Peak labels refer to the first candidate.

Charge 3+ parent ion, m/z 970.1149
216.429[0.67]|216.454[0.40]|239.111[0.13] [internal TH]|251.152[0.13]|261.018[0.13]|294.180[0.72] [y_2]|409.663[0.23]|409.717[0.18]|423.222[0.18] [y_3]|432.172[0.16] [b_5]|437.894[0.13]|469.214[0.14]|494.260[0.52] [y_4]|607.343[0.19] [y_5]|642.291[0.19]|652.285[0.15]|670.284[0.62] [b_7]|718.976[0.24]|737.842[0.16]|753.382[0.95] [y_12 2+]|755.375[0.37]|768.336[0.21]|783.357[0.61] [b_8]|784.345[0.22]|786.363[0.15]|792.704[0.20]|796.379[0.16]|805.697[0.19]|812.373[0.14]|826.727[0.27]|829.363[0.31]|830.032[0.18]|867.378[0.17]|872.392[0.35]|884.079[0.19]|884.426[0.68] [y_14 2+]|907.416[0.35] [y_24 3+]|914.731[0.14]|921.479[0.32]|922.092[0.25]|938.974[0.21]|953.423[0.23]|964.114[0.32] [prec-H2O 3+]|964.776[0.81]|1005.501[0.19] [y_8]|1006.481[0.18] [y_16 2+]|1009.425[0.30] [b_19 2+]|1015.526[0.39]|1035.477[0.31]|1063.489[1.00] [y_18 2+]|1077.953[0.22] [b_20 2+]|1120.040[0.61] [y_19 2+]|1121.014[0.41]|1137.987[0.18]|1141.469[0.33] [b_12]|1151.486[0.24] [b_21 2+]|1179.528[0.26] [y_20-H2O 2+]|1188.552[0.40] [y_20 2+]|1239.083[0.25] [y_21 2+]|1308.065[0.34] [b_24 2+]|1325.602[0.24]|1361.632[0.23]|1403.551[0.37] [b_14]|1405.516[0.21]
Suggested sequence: STAGDTHLGGEDFDNRMVNHFIAEFK [secure]
Molecular formula: C126H186N36O42S; Cleavages seen: 15 of 25; Source protein: Heat shock cognate 71 kDa protein (Hspa8, P63017); Location: 221-246; Organism: Mus musculus; Observed mass: 2907.323 Da; Order not shown by the fragments: S1-T2, A3-D5, E11-D12, F13-D14, N15-V18, F25-K26

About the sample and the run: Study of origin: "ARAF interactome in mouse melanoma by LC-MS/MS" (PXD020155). This one is from Mus musculus. NP40 lysis; anti-ARAF immunoprecipitation with protein-A magnetic beads; on-bead trypsin/LysC digestion; C18 StageTip desalting; nanoLC on a 50 cm C18 column; Q Exactive HF-X, data-dependent top-20 HCD, label-free. Cleaved with trypsin. MS2 spectra: HCD, acquired on Q Exactive HF-X.